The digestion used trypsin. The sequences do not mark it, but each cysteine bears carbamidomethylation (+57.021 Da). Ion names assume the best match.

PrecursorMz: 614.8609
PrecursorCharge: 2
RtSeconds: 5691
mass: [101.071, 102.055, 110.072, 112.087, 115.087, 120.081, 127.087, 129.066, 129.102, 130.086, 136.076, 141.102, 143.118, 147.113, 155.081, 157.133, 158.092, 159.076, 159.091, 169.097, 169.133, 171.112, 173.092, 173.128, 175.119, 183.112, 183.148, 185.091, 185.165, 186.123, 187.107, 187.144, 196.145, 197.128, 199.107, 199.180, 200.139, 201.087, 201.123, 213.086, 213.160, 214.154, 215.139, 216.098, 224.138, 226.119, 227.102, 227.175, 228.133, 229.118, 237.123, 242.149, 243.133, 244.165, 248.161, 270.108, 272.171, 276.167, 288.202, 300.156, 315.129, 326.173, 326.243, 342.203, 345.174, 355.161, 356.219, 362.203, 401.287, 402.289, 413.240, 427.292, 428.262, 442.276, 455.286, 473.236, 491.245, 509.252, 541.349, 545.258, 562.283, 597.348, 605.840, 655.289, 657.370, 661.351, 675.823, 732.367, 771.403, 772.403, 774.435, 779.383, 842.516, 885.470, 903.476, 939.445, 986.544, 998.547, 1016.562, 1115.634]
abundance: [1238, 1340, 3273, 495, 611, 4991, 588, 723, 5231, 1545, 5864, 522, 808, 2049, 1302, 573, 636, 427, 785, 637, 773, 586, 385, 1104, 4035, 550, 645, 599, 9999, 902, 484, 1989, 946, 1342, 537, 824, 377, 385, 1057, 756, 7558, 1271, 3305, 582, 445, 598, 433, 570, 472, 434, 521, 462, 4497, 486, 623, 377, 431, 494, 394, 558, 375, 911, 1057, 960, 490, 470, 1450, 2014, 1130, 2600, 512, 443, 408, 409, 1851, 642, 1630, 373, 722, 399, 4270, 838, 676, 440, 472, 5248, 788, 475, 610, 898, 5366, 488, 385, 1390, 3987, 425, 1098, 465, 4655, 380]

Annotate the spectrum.
a2 at 185.165, b2 at 213.160, y7 at 774.435, y6 at 661.351, y1-18 at 129.102, y9 at 1016.562, int IE at 243.133, y5 at 562.283, y8 at 903.476, int IE-28 at 215.139, y1 at 147.113, y3 at 362.203, b4 at 455.286, y4 at 491.245, y1-17 at 130.086, int IEI at 356.219, y8-18 at 885.470, immonium E at 102.055, b3 at 326.243, int VIE at 342.203, int VA-28 at 143.118, y4-18 at 473.236, y2 at 248.161, int VA at 171.112, int NT at 216.098, int VAE at 300.156, int EIVA at 413.240, y3-17 at 345.174, y9-18 at 998.547, a4 at 427.292, y5-17 at 545.258, int AE at 201.087, int AE-28 at 173.092, y10 at 1115.634, int AEN at 315.129

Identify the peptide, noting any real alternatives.
LVIEIVAENTK
Est. probability: 0.99
Could also be: nothing close

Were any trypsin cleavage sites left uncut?
Zero.

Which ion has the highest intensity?
Peak at m/z 185.165, assigned a2: the first 2 residues (LV), charge 1+, minus CO.

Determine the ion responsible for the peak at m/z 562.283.
m/z 562.283 is labelled y5, which refers to the last 5 residues (AENTK), charge 1+.

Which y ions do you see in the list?
y1, y2, y3, y4, y5, y6, y7, y8, y9 and y10.